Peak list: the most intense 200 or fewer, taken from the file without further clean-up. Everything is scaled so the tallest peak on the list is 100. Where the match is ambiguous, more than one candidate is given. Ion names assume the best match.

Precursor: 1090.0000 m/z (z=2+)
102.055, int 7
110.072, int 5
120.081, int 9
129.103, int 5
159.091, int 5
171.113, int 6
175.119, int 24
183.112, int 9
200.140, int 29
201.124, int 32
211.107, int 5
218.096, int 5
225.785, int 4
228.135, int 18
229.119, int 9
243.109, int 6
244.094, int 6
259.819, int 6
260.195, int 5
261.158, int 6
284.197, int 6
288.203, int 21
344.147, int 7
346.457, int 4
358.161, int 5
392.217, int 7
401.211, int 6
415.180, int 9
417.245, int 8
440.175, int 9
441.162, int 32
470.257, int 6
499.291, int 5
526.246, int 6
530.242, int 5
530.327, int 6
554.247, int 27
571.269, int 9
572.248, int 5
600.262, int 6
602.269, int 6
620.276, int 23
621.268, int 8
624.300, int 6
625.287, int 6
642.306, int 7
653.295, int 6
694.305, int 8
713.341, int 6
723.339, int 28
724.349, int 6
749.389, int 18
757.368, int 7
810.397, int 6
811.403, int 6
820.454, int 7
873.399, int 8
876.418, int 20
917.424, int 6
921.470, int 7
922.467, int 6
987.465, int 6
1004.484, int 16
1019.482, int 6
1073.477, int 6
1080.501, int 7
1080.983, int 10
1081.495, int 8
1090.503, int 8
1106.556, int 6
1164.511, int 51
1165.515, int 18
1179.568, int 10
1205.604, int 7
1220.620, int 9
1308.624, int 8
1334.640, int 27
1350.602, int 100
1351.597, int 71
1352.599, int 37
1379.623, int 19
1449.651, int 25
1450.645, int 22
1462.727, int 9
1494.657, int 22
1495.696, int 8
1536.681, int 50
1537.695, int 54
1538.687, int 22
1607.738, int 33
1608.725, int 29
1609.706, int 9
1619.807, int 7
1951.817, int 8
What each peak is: 175.119 = y_1 +R; 288.203 = y_2 +L; 417.245 = y_3 +E; 530.327 = y_4 +L; 876.418 = y_7 +C[Carbamidomethyl]GE; 1004.484 = y_8 +Q; 1164.511 = y_9 +C[Carbamidomethyl]; 1350.602 = y_10 +W; 1449.651 = y_11 +V; 1536.681 = y_12 +S; 1607.738 = y_13 +A; 228.135 = b_2 +QV; 571.269 = b_5 +DDL; 642.306 = b_6 +A; 987.465 = y_8-NH3; 211.107 = b_2-NH3; 440.175 = b_4-H2O; 441.162 = b_4-NH3; 554.247 = b_5-NH3; 624.300 = b_6-H2O; 625.287 = b_6-NH3; 810.397 = b_8-H2O; 200.140 = a_2; 1080.501 = precursor-H2O++; 1080.983 = precursor-NH3++; 201.124 = DL-CO internal; 229.119 = DL internal; 344.147 = DDL internal; 415.180 = DDLA internal; 102.055 = immonium E; 159.091 = immonium W; 811.403 = b_8-H2O isotope; 1165.515 = y_9 isotope; 1351.597 = y_10 isotope; 1352.599 = y_10 2nd isotope; 1450.645 = y_11 isotope; 1537.695 = y_12 isotope; 1538.687 = y_12 2nd isotope
ID: QVDDLASVWC[Carbamidomethyl]QC[Carbamidomethyl]GELELR with an M+1 precursor (good, 90%)
Chemical formula: C91H144N26O32S2; Theoretical neutral mass: 2176.9881 Da; Observed mass: 2177.985 Da (M+1 peak); Residues whose order the peaks leave open: Q1-V2, D3-L5, C12-E14

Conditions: Sample origin: Homo sapiens. Peptides were produced with trypsin as the protease. Spectra were acquired by HCD fragmentation.